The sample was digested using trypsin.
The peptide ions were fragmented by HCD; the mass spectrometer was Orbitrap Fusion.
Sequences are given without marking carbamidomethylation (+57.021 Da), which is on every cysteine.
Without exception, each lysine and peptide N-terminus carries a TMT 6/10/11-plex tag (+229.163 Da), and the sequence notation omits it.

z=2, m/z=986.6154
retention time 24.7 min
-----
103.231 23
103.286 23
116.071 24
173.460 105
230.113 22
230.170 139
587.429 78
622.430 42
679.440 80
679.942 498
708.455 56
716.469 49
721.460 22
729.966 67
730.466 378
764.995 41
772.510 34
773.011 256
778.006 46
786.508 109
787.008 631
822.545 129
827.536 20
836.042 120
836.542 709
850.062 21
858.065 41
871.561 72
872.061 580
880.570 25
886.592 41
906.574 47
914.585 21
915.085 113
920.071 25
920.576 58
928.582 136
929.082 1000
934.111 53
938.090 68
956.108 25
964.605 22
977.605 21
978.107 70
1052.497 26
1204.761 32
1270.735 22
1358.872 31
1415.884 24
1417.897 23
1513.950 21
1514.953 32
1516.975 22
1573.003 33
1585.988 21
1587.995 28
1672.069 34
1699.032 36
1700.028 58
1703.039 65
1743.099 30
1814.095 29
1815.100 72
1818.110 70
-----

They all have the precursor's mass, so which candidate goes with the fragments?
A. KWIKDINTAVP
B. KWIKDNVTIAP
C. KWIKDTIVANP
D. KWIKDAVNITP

Option: C; peptide: KWIKDTIVANP.

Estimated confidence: firm
Peaks accounted for: 116.071 [y1]; 230.113 [y2]; 230.170 [tag ion]; 587.429 [b1]; 679.942 [b5++]; 721.460 [b6-H2O++]; 730.466 [b6++]; 778.006 [b7-H2O++]; 787.008 [b7++]; 827.536 [b8-H2O++]; 836.542 [b8++]; 872.061 [b9++]; 886.592 [b3]; 920.071 [b10-H2O++]; 920.576 [b10-NH3++]; 929.082 [b10++]; 977.605 [p-H2O++]; 978.107 [p-NH3++]; 1358.872 [b5]; 1573.003 [b7]; 1672.069 [b8]